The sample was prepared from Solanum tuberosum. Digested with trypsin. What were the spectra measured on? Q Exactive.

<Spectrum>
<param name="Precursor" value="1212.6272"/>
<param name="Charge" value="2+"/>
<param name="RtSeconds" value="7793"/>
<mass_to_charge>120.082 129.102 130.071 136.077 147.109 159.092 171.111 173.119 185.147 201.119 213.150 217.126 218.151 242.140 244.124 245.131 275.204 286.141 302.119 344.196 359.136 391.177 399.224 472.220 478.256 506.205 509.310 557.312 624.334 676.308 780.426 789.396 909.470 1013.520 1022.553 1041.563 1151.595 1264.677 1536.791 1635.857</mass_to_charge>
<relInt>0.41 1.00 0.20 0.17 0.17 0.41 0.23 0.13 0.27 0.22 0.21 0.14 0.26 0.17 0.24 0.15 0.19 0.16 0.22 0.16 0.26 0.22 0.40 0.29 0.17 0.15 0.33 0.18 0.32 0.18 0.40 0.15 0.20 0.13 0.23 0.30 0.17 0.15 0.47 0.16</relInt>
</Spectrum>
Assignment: LGIDWGFVGSQLELEGVDSFKK [99%]
Modifications: none; Calculated mass: 2423.2373 Da; Bond coverage: 12 of 21; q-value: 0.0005; Protein match: Transaldolase (KY290_008013, A0ABQ7W772); Organism: Solanum tuberosum; Measured neutral mass: 2423.240 Da; Residues whose order the peaks leave open: L1-G2, I3-D4, W5-F7, G9-Q11, G16-V17, S19-F20
Peaks accounted for:
- 120.082: immonium F
- 129.102: y1-18
- 159.092: immonium W
- 171.111: b2
- 275.204: y2
- 286.141: int GID
- 359.136: int DWG
- 391.177: int WGF
- 399.224: b4
- 472.220: int GIDW
- 506.205: int DWGF
- 509.310: y4
- 624.334: y5
- 780.426: y7
- 789.396: b7
- 909.470: y8
- 1013.520: y18^2
- 1022.553: y9
- 1151.595: y10
- 1264.677: y11
- 1536.791: y14
- 1635.857: y15